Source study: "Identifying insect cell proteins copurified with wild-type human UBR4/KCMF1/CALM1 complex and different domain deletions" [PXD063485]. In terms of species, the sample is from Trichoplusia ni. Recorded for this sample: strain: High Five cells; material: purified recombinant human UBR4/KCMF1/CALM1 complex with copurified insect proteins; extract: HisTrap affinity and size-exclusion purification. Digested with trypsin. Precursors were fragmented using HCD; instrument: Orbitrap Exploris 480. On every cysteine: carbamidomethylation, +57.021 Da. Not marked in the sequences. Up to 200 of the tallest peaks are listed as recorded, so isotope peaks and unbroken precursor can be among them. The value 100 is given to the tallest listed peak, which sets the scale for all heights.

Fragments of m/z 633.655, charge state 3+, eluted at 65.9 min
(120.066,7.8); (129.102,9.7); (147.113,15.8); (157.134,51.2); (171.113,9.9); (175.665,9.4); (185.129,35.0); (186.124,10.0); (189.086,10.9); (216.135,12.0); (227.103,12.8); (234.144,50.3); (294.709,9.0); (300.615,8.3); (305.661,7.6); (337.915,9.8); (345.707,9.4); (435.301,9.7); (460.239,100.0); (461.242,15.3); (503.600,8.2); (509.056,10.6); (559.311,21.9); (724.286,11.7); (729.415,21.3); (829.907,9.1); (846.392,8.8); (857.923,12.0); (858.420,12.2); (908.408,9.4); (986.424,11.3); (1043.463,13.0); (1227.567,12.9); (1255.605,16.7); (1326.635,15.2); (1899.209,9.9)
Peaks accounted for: 147.11 (y(1) +K); 234.14 (y(2) +S); 460.24 (y(4) +PE); 559.31 (y(5) +V); 729.42 (y(7) +GL); 857.92 (y(15)++); 185.13 (b(2) +LA); 908.41 (b(8)); 1227.57 (b(11) +YVG); 129.10 (y(1)-H2O); 216.14 (y(2)-H2O); 157.13 (a(2)); 171.11 (int(GL)); 227.10 (int(PE)); 461.24 (y(4) M+1); 858.42 (y(15)++ M+1)
Potential peptides:
* LANVEEHDYVGLVPESK (confident)
Molecular formula: C84H131N21O29
Share of listed intensity explained: 66%
Cleavages seen: 8 of 16
From protein: GTPase-activating protein and VPS9 domain-containing protein 1 (LOC113494592, A0A7E5VKT0)
Taxon: Trichoplusia ni